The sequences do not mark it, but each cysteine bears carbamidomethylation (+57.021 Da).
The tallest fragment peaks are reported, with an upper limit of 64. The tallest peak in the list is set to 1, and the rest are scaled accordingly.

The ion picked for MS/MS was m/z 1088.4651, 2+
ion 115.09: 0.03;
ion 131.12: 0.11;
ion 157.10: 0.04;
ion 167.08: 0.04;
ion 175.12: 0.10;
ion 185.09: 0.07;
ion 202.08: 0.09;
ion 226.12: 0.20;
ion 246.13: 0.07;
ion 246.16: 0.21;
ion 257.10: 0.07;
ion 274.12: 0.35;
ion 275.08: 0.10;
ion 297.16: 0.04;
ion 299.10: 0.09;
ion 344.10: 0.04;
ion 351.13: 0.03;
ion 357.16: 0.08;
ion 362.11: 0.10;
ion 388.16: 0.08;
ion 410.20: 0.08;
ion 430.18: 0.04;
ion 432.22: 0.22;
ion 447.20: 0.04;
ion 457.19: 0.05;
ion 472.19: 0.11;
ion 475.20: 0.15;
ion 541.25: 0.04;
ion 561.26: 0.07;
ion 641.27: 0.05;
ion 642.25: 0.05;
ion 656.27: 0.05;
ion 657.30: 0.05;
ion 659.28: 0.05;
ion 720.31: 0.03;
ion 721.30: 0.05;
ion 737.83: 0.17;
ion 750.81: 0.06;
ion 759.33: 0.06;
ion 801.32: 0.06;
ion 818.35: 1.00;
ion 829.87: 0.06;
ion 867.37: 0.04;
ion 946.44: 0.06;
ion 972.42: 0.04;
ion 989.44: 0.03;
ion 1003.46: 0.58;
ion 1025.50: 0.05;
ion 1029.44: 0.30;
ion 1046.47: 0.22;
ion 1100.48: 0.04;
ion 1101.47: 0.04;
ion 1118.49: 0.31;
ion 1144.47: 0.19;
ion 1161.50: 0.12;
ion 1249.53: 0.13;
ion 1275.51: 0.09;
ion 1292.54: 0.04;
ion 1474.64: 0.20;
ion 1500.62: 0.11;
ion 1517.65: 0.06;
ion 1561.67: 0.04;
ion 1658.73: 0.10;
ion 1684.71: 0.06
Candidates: unassigned
Neutral mass: 2174.916 Da

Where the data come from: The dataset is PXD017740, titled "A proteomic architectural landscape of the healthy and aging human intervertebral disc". Source organism: Homo sapiens. The sample: material: intervertebral disc; extract: 4M guanidine hydrochloride extract, tryptic peptides; fraction: high pH reversed-phase fraction 2. The protease here was trypsin. Instrument used: Orbitrap Fusion Lumos. Fragmentation used: HCD.